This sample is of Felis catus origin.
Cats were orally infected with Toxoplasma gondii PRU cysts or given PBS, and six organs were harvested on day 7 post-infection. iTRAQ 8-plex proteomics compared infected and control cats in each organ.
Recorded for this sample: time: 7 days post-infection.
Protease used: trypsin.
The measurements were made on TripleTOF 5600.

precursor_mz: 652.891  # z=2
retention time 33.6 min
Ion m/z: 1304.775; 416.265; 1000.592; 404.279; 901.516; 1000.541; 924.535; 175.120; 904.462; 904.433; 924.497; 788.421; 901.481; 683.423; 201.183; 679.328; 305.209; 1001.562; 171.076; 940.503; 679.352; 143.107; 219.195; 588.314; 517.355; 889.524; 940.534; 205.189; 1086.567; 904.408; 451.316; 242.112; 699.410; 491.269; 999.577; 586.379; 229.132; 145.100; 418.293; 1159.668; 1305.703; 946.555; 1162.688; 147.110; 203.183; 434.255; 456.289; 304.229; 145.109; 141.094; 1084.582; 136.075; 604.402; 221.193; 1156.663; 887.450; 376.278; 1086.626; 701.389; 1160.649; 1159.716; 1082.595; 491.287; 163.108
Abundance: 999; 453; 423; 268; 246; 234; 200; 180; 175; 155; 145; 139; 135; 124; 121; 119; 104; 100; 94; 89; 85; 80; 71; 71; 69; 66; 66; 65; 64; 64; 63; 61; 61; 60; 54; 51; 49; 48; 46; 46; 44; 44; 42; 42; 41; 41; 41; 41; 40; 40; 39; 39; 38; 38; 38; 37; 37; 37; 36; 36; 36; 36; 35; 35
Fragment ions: y1+ +R = 175.120, y4+ +GIA = 416.265, y6+ +GD = 588.314, y7+ +I = 701.389, y8+ +S = 788.421, y9+ +L = 901.516, b1+ +[+304.2054]-V = 404.279, b3+ +LS = 604.402, b6+ +IGD = 889.524, b7+ +G = 946.555, y2-NH3+ = 229.132, b3-H2O+ = 586.379
Leading candidate: [+304.2054]-VLSIGDGIAR
Reliability: 0.99
Modified residues: an iTRAQ 8-plex tag on the N-terminus
Elemental formula: C50[13C]7H101N16[15N]O17
Theoretical neutral mass: 1303.7767 Da
Matched intensity: 25%
Backbone bonds with an ion: 7 of 9
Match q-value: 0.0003
From protein: ATP synthase subunit alpha (ATP5F1A, A0ABI7YD11)
Protein positions: 74-83
Species: Felis catus
Neutral mass: 1303.767 Da